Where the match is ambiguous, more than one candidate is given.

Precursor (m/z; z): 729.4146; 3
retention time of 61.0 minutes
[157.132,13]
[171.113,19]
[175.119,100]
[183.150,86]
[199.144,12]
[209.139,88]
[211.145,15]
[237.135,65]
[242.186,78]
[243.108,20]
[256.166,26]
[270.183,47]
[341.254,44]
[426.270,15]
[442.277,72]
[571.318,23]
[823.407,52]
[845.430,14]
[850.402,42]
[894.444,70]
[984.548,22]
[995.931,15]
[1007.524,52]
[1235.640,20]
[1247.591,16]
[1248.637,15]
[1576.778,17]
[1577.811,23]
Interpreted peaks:
175.119 y1
442.277 y4
571.318 y5
823.407 y7
894.444 y8
1007.524 y9
1235.640 y11
242.186 b2
341.254 b3
171.113 int GL
243.108 int GGQ
270.183 int VGL
Likeliest peptide: LKVGLVGGQVDIIAHDEPGIR
Est. probability: 99%
Chemical formula: C97H164N28O29
Calculated monoisotopic mass: 2185.2219 Da
Order not fixed by the main ion series: L1-K2, G4-V10, D11-I12, H15-D16, P18-I20

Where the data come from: This one is from Microbacterium sp. Sample conditions: strain: HG3. Cleavage enzyme: trypsin. Instrument = Q Exactive HF.